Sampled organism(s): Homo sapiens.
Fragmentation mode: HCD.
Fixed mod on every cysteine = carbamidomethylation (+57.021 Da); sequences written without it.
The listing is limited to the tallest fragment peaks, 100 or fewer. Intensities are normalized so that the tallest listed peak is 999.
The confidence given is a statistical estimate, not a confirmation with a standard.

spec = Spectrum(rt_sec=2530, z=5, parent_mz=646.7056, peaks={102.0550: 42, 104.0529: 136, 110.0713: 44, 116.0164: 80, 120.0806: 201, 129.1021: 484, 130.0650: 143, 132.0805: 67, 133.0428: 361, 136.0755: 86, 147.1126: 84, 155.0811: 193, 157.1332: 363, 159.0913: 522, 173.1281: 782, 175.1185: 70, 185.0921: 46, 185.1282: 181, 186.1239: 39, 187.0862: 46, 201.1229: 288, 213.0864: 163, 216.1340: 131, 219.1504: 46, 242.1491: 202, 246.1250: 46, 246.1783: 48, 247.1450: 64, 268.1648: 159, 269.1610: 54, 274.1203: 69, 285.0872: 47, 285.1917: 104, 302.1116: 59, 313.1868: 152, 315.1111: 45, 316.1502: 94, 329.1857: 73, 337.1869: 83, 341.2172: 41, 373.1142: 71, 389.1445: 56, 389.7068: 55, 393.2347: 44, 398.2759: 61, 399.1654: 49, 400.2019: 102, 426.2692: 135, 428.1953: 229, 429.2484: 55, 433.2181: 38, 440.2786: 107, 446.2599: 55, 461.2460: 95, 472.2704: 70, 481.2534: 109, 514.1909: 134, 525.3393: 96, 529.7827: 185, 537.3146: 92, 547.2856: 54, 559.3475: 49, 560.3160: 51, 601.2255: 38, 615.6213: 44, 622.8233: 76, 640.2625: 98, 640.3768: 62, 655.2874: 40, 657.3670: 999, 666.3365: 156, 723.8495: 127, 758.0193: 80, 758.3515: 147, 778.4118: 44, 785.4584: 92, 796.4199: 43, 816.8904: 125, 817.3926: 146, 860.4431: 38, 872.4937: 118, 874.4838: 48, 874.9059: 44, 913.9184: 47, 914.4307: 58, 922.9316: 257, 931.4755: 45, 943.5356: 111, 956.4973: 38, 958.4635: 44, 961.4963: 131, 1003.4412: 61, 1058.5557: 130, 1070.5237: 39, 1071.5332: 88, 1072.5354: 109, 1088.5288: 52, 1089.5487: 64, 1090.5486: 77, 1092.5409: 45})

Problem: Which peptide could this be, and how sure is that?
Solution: ALGALVDSCAPGLCPDWDSWDASKPVTNAR [0.99]

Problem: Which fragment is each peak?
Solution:
133.0428 C(cam) immonium
155.0811 int. PG
157.1332 a2
159.0913 W immonium
173.1281 int. VT-CO
175.1185 y1
185.0921 int. PD-CO
185.1282 b2
201.1229 int. VT
213.0864 int. PD
216.1340 int. SK
242.1491 b3
246.1250 int. LC-CO
268.1648 int. PGL
274.1203 int. LC
285.1917 a4
302.1116 int. DW
313.1868 b4
329.1857 y6^2
341.2172 int. GALV
373.1142 int. CPD
389.1445 int. WDS
393.2347 y7^2
398.2759 a5
399.1654 int. PDW
426.2692 b5
428.1953 int. PGLC
461.2460 y4
472.2704 y9^2
514.1909 int. PDWD
525.3393 b6
529.7827 y10^2
560.3160 y5
601.2255 int. PDWDS
615.6213 y16^3
622.8233 y11^2
657.3670 y6
666.3365 y12^2
723.8495 y13^2
758.0193 y20^3
758.3515 y20^3 isotope
785.4584 y7
816.8904 y14^2
817.3926 y14^2 isotope
872.4937 y8
913.9184 y16-H2O^2
922.9316 y16^2
943.5356 y9
958.4635 b10
1058.5557 y10